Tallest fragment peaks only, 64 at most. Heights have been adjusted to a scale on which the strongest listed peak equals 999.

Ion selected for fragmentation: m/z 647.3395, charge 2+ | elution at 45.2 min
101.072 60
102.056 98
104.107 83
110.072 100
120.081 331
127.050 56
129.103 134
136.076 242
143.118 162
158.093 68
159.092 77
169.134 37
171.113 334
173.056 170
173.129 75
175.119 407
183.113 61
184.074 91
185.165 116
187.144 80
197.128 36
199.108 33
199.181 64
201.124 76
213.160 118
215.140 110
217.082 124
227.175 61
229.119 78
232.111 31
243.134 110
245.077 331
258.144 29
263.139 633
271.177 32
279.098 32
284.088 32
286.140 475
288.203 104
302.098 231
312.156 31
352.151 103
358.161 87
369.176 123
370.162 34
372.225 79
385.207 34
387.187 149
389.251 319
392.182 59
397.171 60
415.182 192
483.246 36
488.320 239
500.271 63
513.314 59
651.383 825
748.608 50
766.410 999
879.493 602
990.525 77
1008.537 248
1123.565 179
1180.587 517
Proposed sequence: LGDELDYVTLR
Estimated probability: 0.99
Molecular formula: C57H92N14O20
Precursor mass error: +2.5 ppm
Intensity explained: 82%
Assignments:
y1: 175.119
y2: 288.203
y3: 389.251
y4: 488.320
y5: 651.383
y6: 766.410
y7: 879.493
y8: 1008.537
y9: 1123.565
y10: 1180.587
b2: 171.113
b3: 286.140
b4: 415.182
y1-NH3: 158.093
y2-NH3: 271.177
y3-NH3: 372.225
y8-H2O: 990.525
b4-H2O: 397.171
a2: 143.118
a3: 258.144
a4: 387.187
GD internal: 173.056
VT-CO internal: 173.129
VT-H2O internal: 183.113
TL-CO internal: 187.144
TL-H2O internal: 197.128
VT internal: 201.124
TL internal: 215.140
DE-CO internal: 217.082
LD internal: 229.119
EL internal: 243.134
DE internal: 245.077
YV internal: 263.139
DY internal: 279.098
GDE-H2O internal: 284.088
GDE internal: 302.098
DEL internal: 358.161
LDY internal: 392.182
imm. E: 102.056
imm. Y: 136.076

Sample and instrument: Organism(s): Macrostomum lignano. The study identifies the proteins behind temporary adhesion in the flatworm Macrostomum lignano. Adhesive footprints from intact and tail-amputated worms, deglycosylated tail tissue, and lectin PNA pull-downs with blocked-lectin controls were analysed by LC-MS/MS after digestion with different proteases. Sample conditions: strain: DV1; material: tail tissue; extract: deglycosylated. Enzyme used for proteolysis: trypsin. Note that the data were acquired on Q Exactive with HCD fragmentation.